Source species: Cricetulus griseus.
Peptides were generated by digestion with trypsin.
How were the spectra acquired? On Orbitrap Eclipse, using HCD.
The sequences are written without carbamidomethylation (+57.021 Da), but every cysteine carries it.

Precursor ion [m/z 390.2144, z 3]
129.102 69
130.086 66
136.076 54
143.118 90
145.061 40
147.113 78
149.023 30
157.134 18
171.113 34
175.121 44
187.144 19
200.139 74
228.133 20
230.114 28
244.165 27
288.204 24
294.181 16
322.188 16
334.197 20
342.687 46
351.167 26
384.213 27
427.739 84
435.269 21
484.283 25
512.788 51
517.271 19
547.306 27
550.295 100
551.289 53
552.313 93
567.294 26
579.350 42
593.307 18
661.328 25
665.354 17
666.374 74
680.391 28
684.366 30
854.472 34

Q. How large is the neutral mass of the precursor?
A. 1167.621 Da, i.e. (m/z − 1.00728) × 3.

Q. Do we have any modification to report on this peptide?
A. No reportable modification.

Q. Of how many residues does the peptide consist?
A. 12 residues in total.

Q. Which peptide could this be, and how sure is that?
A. GSGIGLHDVSVK
ID confidence: 0.99

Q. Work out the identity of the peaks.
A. 427.739 (y8(2+)), 147.113 (y1), 129.102 (y1-18), 130.086 (y1-17), 512.788 (y10(2+)), 342.687 (y6(2+)), 145.061 (b2), 854.472 (y8), 684.366 (y6), 547.306 (y5), 384.213 (p-18(3+)), 484.283 (y9(2+)), 228.133 (GIG internal)

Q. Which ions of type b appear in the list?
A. b2.

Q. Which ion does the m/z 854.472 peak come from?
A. That's y8 at m/z 854.472, in other words the last 8 residues (GLHDVSVK), charge 1+.

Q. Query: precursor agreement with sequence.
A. The expected m/z is 390.2155, making the error -2.9 ppm.

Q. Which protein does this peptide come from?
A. Neuroblast differentiation-associated protein AHNAK isoform X20 (Ahnak, A0A9J7GVT0), residues 5202 to 5213; number of other genes with the same peptide: 1.